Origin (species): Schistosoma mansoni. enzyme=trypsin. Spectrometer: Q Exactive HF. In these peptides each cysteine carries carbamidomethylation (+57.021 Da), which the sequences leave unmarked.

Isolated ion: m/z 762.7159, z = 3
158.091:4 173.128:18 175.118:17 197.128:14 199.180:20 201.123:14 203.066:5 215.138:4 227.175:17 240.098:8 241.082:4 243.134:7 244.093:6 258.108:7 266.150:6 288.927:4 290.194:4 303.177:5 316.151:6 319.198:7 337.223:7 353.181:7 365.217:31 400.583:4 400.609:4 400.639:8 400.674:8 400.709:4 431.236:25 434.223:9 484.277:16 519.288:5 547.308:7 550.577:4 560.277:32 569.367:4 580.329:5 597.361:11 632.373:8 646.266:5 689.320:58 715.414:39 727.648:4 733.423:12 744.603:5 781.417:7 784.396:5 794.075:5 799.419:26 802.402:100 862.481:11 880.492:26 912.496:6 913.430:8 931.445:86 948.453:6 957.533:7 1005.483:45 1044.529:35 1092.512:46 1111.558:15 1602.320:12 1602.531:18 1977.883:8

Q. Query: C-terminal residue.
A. It is arginine (R).

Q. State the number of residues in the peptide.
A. 19 residues.

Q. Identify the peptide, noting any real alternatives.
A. LLEQISDLSDQLELEEQQR
Estimated confidence: 0.99

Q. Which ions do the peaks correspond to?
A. y1 at 175.118; y2 at 303.177; y3 at 431.236; y4 at 560.277; y5 at 689.320; y6 at 802.402; y7 at 931.445; y8 at 1044.529; b2 at 227.175; b4 at 484.277; b5 at 597.361; b7 at 799.419; b8 at 912.496; y1-NH3 at 158.091; y6-H2O at 784.396; y7-H2O at 913.430; b5-NH3 at 580.329; a2 at 199.180; a5 at 569.367; IS-CO internal at 173.128; IS internal at 201.123; SD internal at 203.066; LE-CO internal at 215.138; EQ-H2O internal at 240.098; LE internal at 243.134; DQ internal at 244.093; EQ internal at 258.108; ISD internal at 316.151

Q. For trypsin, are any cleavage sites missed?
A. Missed cleavages: none.